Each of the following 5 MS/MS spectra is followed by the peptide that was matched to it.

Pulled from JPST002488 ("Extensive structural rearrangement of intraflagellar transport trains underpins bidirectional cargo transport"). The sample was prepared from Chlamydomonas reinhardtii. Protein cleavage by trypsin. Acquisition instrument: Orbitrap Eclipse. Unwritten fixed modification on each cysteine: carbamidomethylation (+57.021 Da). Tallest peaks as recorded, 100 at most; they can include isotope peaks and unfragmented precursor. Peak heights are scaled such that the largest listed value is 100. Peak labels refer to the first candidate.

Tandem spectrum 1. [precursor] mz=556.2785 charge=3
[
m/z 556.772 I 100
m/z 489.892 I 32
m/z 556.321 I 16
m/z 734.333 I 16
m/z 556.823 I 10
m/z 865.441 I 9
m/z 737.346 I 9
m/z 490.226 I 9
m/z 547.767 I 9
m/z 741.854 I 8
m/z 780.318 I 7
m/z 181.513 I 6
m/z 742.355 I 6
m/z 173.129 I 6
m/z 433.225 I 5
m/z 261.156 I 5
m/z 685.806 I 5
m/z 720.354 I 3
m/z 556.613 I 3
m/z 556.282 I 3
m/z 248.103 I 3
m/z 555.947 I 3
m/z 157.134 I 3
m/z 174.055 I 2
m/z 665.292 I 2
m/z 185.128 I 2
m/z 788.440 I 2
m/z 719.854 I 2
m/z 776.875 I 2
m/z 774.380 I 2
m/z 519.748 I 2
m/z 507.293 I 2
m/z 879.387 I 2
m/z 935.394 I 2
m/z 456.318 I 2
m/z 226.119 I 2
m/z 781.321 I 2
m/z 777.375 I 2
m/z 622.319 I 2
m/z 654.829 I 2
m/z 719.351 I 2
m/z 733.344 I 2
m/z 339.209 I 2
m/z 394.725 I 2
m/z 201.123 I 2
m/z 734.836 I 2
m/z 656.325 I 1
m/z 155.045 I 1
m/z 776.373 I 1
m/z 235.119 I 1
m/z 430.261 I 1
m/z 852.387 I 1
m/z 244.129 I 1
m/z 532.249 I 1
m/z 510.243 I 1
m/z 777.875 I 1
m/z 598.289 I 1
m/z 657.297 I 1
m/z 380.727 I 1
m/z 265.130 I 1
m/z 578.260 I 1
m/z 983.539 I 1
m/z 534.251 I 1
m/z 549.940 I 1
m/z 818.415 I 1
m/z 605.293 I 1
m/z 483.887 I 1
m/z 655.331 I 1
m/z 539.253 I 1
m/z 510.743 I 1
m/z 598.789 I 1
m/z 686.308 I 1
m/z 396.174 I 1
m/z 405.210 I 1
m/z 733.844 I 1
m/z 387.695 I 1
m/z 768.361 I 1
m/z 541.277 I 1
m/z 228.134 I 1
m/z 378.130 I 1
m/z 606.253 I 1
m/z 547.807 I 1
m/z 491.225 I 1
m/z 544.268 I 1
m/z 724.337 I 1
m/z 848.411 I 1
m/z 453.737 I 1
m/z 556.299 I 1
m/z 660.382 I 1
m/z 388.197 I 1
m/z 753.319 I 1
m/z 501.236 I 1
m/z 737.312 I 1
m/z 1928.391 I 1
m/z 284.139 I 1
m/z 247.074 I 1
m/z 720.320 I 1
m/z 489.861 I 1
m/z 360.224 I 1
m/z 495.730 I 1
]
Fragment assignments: 405.210: y4, 534.251: y5, 665.292: y6, 780.318: y7, 879.387: y8, 741.854: y13^2+, 185.128: b2, 660.382: b6, 788.440: b7, 394.725: b7^2+, 733.344: y13-NH3^2+, 768.361: y14-H2O^2+, 157.134: a2, 556.282: parent^3+, 556.613: parent^3+ M+1, 733.844: y13-NH3^2+ M+1, 742.355: y13^2+ M+1, 781.321: y7 M+1
Putative peptide: LAPHIQQVDMESNGK
Chance of being right: 95%
Precursor neutral mass: 1665.814 Da

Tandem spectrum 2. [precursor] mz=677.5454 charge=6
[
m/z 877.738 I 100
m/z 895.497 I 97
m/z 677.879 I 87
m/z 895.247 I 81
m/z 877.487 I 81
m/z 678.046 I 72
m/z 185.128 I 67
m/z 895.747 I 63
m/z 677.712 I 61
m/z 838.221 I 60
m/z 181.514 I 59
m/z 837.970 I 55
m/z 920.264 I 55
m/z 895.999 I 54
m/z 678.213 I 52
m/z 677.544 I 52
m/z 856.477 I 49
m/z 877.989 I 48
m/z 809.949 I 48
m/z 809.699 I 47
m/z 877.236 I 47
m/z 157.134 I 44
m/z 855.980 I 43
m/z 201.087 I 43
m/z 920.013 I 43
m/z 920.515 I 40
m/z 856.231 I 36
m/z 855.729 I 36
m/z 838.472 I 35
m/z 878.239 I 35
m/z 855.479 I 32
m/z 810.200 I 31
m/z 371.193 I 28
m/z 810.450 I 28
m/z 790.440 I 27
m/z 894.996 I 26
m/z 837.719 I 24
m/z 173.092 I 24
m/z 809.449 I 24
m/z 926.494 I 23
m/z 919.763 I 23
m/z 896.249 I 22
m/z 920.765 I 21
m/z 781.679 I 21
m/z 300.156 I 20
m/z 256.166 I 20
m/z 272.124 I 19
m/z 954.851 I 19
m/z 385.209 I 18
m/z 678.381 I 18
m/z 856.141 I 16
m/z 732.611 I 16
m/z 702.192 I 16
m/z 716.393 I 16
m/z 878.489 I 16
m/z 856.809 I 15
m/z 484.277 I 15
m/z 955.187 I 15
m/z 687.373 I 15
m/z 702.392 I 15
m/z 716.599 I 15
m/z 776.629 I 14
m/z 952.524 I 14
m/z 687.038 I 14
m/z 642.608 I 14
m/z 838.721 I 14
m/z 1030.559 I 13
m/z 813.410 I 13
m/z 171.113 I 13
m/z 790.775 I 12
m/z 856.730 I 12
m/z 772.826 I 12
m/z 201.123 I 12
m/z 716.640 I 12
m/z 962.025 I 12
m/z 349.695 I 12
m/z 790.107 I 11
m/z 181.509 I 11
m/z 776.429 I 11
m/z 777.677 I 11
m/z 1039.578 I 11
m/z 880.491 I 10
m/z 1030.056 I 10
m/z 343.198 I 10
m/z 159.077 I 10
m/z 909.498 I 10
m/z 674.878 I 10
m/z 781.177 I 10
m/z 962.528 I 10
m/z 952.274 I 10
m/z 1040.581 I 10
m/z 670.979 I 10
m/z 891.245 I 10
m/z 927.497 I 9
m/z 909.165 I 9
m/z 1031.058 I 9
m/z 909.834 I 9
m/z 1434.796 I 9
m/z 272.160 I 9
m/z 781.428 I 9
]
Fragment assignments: 349.695: y6^2+, 813.410: y7, 926.494: y8, 1039.578: y9, 1434.796: y13, 1030.056: y18^2+, 687.038: y18^3+, 790.107: y21^3+, 856.141: y23^3+, 185.128: b2, 256.166: b3, 385.209: b4, 484.277: b5, 895.497: b18^2+, 201.123: y2-NH3, 952.524: y17-H2O^2+, 837.970: b17-H2O^2+, 157.134: a2, 677.544: parent^6+, 272.124: internal AAE, 272.160: internal SAL, 300.156: internal AEV, 343.198: internal ASAL, 371.193: internal AAEV, 677.712: parent^6+ M+1, 677.879: parent^6+ M+2, 678.046: parent^6+ M+3, 687.373: y18^3+ M+1, 790.440: y21^3+ M+1, 790.775: y21^3+ M+2, 838.472: b17-H2O^2+ M+1, 856.477: y23^3+ M+1, 856.809: y23^3+ M+2, 895.999: b18^2+ M+1, 927.497: y8 M+1, 1030.559: y18^2+ M+1, 1031.058: y18^2+ M+2, 1040.581: y9 M+1
Putative peptide: IAAEVASALLFLHSAPTPIVHMDLKPANILLDEHLTAK
Chance of being right: 90%
Precursor neutral mass: 4059.229 Da

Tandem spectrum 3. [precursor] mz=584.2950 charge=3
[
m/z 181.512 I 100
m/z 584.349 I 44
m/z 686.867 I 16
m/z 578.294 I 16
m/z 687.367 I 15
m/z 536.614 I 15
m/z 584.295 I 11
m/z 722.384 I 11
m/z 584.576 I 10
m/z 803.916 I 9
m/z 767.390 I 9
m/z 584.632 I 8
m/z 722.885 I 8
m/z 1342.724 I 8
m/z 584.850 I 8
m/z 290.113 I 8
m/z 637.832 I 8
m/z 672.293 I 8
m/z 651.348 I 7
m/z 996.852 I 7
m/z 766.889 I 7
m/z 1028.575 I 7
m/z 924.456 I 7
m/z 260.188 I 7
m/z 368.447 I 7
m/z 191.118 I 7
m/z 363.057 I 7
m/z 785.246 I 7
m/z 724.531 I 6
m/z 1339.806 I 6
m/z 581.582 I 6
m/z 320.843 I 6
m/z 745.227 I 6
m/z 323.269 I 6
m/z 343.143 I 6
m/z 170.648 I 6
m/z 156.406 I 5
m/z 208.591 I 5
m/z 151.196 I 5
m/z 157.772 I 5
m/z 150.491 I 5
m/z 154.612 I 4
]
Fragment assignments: 1028.575: y9, 651.348: y11^2+, 686.867: y12^2+, 722.384: y13^2+, 803.916: y14^2+, 290.113: b3-H2O, 578.294: parent-H2O^3+, 584.295: parent^3+, 584.632: parent^3+ M+1, 687.367: y12^2+ M+1, 722.885: y13^2+ M+1
Putative peptide: GSYAACLLDTKGPEIR
Chance of being right: 90%
Precursor neutral mass: 1749.863 Da

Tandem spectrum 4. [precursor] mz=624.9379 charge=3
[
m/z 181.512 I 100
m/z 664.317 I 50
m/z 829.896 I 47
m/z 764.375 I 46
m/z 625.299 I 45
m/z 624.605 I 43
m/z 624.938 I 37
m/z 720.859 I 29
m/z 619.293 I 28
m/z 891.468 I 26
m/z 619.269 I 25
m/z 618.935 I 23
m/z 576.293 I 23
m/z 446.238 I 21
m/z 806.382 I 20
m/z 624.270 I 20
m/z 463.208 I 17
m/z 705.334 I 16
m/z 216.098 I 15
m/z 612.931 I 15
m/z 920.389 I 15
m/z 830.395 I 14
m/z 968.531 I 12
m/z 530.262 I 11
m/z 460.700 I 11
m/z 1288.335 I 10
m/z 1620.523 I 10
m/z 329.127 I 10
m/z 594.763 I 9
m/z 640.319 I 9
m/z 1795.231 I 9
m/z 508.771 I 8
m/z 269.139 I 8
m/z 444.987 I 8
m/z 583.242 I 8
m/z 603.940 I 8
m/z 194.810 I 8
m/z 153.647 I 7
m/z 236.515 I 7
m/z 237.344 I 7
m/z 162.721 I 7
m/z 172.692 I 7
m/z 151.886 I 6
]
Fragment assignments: 463.208: y3, 576.293: y4, 705.334: y5, 806.382: y6, 920.389: b9, 460.700: b9^2+, 618.935: parent-H2O^3+, 624.938: parent^3+, 619.269: parent-H2O^3+ M+1
Putative peptide: FTHGFSGADM[Oxidation]TEICQR
Chance of being right: 90%
Precursor neutral mass: 1871.792 Da

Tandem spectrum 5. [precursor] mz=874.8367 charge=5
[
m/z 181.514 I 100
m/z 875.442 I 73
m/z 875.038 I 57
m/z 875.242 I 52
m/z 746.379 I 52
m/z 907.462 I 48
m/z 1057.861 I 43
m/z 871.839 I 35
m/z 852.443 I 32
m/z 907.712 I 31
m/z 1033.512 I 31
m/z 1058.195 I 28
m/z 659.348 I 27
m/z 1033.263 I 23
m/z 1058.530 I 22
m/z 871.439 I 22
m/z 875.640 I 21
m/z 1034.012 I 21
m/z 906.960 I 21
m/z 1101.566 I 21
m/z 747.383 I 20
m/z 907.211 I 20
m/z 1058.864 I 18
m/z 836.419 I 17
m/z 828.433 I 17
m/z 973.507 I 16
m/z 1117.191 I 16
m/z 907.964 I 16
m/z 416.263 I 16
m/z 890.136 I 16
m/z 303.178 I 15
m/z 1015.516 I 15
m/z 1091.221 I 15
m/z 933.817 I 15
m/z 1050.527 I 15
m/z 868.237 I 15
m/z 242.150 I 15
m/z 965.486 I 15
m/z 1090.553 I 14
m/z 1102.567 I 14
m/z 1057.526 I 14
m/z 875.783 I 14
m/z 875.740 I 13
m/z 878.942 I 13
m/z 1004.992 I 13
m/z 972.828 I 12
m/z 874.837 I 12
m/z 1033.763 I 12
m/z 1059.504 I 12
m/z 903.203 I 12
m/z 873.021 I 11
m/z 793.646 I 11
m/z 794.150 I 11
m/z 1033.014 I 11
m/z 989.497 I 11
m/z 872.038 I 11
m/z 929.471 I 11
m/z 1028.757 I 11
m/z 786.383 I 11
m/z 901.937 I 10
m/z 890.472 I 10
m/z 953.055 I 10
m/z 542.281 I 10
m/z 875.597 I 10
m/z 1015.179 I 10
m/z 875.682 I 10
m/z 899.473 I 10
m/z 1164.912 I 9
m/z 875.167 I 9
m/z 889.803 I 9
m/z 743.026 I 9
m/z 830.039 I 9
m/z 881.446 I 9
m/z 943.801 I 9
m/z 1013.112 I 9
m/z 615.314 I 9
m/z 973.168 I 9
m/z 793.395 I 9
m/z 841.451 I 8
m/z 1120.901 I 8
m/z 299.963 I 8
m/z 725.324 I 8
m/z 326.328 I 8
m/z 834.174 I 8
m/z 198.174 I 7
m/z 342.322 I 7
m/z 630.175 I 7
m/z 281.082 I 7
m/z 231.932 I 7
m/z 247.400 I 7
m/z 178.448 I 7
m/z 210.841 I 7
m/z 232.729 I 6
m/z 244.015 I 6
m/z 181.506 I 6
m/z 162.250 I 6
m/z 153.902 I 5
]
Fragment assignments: 303.178: y2, 416.263: y3, 659.348: y6, 746.379: y7, 1101.566: y10, 933.817: y25^3+, 899.473: b7, 786.383: b13^2+, 965.486: b16^2+, 828.433: b21^3+, 889.803: b23^3+, 1057.526: b27^3+, 1090.553: b28^3+, 841.451: y8-H2O, 542.281: y10-H2O^2+, 871.439: parent-NH3^5+, 747.383: y7 M+1, 890.136: b23^3+ M+1, 890.472: b23^3+ M+2, 1057.861: b27^3+ M+1, 1058.195: b27^3+ M+2, 1058.530: b27^3+ M+3, 1102.567: y10 M+1
Putative peptide: IRESYIHPQFNADVMKPLTIEALMDQEVQNLSGGELQR
Chance of being right: 90%
Precursor neutral mass: 4369.147 Da